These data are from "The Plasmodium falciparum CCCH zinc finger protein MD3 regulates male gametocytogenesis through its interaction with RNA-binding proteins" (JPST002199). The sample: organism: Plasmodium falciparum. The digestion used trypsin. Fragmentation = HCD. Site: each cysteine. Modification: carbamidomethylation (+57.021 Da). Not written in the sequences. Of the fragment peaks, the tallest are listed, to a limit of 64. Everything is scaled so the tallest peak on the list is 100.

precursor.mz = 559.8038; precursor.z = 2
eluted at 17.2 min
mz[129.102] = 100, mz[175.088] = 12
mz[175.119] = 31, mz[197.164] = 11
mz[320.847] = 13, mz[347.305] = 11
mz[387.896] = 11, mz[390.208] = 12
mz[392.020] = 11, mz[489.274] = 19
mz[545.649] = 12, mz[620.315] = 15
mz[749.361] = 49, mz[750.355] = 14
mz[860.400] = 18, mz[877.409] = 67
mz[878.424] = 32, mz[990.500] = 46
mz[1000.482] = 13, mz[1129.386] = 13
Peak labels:
mz,ion
175.12,y1 +R
390.21,y3 +SQ
489.27,y4 +V
620.32,y5 +M
749.36,y6 +E
877.41,y7 +Q
990.50,y8 +L
860.40,y7-NH3
Match: KLQEMVSQR, 99%
Formula: C46H83N15O15S
Calculated mass: 1117.5914 Da
Mass error: +1.5 ppm
Intensity explained: 50%
Bonds covered: 7 of 8
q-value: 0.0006